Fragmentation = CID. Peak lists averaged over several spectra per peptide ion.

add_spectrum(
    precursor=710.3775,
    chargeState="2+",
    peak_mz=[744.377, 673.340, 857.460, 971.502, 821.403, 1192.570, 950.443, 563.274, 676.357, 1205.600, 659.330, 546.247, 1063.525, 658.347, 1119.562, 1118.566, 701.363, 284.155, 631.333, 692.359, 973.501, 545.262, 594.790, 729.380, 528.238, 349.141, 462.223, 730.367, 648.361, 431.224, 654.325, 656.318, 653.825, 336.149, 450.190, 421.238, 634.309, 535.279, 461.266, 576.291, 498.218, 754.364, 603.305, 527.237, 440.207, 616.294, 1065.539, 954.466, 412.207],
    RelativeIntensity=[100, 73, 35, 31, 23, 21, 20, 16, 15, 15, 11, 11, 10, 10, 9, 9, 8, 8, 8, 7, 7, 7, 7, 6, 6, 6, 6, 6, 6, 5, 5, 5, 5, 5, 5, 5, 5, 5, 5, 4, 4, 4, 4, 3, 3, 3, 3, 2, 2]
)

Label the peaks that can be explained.
461.27 = y4, 576.29 = y5, 673.34 = y6, 744.38 = y7, 857.46 = y8, 971.50 = y9, 1118.57 = y10, 1205.60 = y11, 603.31 = y11++, 653.83 = y12++, 563.27 = b5, 676.36 = b6, 656.32 = y6-NH3, 954.47 = y9-NH3, 594.79 = y11-NH3++, 284.16 = b3-H2O, 431.22 = b4-H2O, 545.26 = b5-H2O, 546.25 = b5-NH3, 658.35 = b6-H2O, 659.33 = b6-NH3, 729.38 = b7-H2O, 730.37 = b7-NH3, 535.28 = a5, 648.36 = a6, 701.36 = prec-H2O++, 336.15 = internal TSF, 349.14 = internal SFN, 440.21 = internal PDNL, 450.19 = internal TSFN, 462.22 = internal SFNI, 527.24 = internal PDNLS, 654.33 = y12++ iso1, 1119.56 = y10 iso1

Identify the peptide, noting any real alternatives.
LTSFNIAPDNLSK
How sure: 99%